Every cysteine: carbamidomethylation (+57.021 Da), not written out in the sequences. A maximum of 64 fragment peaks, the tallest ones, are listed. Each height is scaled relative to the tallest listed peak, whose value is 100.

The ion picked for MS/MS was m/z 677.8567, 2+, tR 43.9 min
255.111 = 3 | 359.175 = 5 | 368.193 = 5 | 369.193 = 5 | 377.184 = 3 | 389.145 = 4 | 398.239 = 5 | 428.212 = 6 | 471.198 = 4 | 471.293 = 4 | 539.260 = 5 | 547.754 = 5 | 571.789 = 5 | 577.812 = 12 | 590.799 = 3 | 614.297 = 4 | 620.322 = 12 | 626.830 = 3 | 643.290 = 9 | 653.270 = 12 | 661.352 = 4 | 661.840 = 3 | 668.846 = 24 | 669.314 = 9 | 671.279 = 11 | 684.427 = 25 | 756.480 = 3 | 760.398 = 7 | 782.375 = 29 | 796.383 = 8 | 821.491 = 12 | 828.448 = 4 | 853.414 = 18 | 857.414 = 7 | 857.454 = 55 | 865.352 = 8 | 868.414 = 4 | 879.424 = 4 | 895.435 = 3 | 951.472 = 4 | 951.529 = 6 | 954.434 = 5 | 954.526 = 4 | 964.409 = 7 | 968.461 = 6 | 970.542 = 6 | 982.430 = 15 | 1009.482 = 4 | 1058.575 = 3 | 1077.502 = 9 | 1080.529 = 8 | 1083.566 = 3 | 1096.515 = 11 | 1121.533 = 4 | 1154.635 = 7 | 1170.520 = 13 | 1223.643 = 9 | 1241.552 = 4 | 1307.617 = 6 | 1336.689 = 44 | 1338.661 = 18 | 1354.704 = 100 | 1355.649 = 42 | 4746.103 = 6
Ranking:
1) EAGFEHPDVLIK, 0.90
Mods: none
Formula: C62H95N15O19
Monoisotopic mass: 1353.6929 Da
Precursor error: +4.4 ppm
Intensity explained: 37%
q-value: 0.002
Precursor neutral mass: 1353.699 Da
Assigned peaks:
684.43,y(6)
821.49,y(7)
1154.64,y(10)
577.81,y(10) 2+
671.28,b(6)
982.43,b(9)
653.27,b(6)-H2O
865.35,b(8)-H2O
964.41,b(9)-H2O
1077.50,b(10)-H2O
539.26,b(10)-H2O 2+
954.43,a(9)
668.85,precursor-H2O 2+
1354.70,precursor
471.20,int GFEH

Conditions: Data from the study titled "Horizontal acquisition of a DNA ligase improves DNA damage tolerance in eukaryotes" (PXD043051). The sample was prepared from Adineta vaga. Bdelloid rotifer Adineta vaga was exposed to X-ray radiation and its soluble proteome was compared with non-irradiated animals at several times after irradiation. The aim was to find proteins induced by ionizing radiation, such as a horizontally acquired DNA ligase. The digest was prepared with trypsin. Recorded on timsTOF Pro.